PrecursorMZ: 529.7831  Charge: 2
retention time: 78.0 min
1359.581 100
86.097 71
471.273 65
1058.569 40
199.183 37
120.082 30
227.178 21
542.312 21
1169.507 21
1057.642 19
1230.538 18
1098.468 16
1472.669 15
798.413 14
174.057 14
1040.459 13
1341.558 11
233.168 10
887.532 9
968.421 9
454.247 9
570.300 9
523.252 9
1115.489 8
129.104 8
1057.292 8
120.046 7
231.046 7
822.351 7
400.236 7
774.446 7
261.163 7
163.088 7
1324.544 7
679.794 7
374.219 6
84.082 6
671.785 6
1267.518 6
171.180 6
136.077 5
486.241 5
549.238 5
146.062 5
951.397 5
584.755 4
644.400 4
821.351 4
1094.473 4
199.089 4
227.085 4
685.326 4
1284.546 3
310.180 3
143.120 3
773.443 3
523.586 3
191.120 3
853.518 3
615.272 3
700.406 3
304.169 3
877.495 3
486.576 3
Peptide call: FLLDPYKY
Assignment confidence: very high
Elemental formula: C54H75N9O13; Monoisotopic mass: 1057.5484 Da; Error: +3.0 ppm; Explained intensity: 26%; From protein: Tyrosine-protein kinase BAZ1B (BAZ1B, Q9UIG0); Observed mass: 1057.552 Da; Residues the ladder does not order: F1-L2, P5-Y6
Annotation:
310.180,y2
570.300,y4
685.326,y5
798.413,y6
261.163,b2
877.495,b7
233.168,a2
1058.569,p
84.082,Imm-K-NH3
86.097,Imm-L/I
120.082,Imm-F
136.077,Imm-Y

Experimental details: The biological source of the sample is Homo sapiens. Experimental condition: run type: fraction series; strain: SK-N-MC expressing HLA-A*02:01; material: cells; health: Ewing sarcoma; treatment: untreated; extract: HLA class I peptides (bb7.2 immunoprecipitation); fraction: 9. Digestion: none; peptides measured without protease treatment. The mass spectrometer used for acquisition was Orbitrap Fusion.